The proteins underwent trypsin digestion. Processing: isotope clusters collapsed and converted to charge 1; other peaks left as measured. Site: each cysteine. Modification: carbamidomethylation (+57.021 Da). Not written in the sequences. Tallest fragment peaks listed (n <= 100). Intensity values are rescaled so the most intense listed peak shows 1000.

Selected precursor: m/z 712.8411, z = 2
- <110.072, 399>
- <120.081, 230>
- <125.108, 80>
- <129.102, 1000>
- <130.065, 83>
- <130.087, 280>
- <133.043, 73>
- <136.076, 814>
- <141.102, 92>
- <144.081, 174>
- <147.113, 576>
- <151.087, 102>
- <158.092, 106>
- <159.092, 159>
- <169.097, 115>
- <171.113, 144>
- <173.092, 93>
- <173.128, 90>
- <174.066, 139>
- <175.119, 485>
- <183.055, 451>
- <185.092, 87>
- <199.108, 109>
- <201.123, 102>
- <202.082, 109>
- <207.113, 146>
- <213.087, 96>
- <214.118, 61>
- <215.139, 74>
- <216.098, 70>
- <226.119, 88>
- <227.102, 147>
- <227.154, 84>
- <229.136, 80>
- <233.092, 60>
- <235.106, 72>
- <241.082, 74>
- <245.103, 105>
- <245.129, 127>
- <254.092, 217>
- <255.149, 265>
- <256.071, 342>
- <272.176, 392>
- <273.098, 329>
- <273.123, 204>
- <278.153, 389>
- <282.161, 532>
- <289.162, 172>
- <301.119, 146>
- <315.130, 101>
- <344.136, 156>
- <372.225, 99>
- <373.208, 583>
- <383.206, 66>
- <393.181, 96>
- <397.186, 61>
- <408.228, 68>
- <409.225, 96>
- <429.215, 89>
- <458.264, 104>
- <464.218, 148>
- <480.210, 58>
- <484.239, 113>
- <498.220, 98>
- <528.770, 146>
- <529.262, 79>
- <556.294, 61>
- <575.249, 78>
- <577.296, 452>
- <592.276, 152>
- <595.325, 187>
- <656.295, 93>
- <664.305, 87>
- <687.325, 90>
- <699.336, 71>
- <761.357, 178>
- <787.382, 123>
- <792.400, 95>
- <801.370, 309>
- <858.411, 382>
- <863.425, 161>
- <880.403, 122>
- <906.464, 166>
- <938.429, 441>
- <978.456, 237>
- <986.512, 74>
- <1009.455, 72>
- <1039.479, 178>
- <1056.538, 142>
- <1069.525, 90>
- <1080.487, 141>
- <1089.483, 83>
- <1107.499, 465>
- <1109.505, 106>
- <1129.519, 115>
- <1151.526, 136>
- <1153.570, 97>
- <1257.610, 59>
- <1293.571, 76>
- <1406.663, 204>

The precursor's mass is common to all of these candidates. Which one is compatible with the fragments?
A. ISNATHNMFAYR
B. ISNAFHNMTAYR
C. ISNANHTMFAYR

Chosen: A (ISNATHNMFAYR). Matching b and y ions: 9 for A, 5 for B and 7 for C.

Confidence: 99%
Fragment ions: {"110.072": "Imm-H", "120.081": "Imm-F", "136.076": "Imm-Y", "158.092": "y_1-NH3", "173.128": "a_2", "175.119": "y_1", "201.123": "b_2", "409.225": "y_3", "556.294": "y_4", "656.295": "y_11++", "687.325": "y_5", "801.370": "y_6", "938.429": "y_7", "1039.479": "y_8", "1293.571": "y_11-H2O"}